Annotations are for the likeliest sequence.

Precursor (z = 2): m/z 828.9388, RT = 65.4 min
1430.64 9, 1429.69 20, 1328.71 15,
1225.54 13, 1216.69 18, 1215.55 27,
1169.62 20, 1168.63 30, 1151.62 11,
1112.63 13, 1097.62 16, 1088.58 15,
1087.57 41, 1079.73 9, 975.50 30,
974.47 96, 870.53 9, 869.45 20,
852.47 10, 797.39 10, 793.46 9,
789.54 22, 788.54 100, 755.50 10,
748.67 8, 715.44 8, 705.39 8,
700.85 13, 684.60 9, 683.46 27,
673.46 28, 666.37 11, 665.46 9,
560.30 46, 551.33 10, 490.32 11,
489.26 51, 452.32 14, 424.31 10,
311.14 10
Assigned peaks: 788.54 y7, 974.47 y8, 489.26 y4, 560.30 y5, 1087.57 y9, 975.50 y8 isotope, 1168.63 b10, 673.46 y6, 683.46 b6, 1215.55 y10, 789.54 y7 isotope, 869.45 b7, 1429.69 y12, 1169.62 b10 isotope, 1216.69 y10 isotope, 1097.62 b9, 1088.58 y9 isotope, 1328.71 y11, 1225.54 b11, 1151.62 b10-NH3, 666.37 b6-NH3, 490.32 y4 isotope, 852.47 b7-NH3, 311.14 b3-H2O, 424.31 b4-H2O, 870.53 b7 isotope, 665.46 b6-H2O, 684.60 b6 isotope, 1430.64 y12 isotope, 715.44 y12++
Possible sequences:
1. NITLQLWDIAGQER | 0.99
Monoisotopic mass: 1655.8631 Da; Matched intensity: 88%; Backbone bonds with an ion: 10 of 13; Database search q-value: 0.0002; Observed mass: 1655.863 Da

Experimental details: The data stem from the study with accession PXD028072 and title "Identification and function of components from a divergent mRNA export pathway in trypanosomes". Sample source (organism): Trypanosoma cruzi Dm28c. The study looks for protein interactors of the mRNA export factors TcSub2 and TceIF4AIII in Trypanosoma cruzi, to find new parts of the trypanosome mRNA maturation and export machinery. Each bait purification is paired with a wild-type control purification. Sample conditions: strain: Dm28c; genotype: wild type. Protease for the digest: trypsin. Spectrometer: LTQ Orbitrap XL ETD. Expect fragment mass errors of up to 0.5 m/z.